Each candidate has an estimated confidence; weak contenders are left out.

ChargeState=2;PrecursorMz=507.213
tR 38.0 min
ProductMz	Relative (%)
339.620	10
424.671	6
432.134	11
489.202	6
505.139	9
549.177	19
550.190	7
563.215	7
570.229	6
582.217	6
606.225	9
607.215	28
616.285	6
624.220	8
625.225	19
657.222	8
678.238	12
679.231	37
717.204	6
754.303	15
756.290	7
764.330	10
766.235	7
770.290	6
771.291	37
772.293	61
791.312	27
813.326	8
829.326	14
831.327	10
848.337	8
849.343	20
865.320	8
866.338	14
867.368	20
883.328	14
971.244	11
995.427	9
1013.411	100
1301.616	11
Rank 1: IEPAVDLGF, carrying an iron(III) ion in place of three protons (+52.911 Da) at an undetermined site
Probability: 40%
Alternatives: something unlisted [60%]
Neutral mass: 1012.411 Da
Peak assignments: y7 = 771.291 | b6 = 678.238 | b7 = 791.312 | b8 = 848.337 | prec = 1013.411

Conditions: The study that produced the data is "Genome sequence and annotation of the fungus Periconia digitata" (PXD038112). The sample derives from Periconia digitata. Sample conditions: strain: Y3 (CNCM I-4278); material: mycelium. Protein digestion was performed with trypsin. The experiment used timsTOF Pro as its mass spectrometer.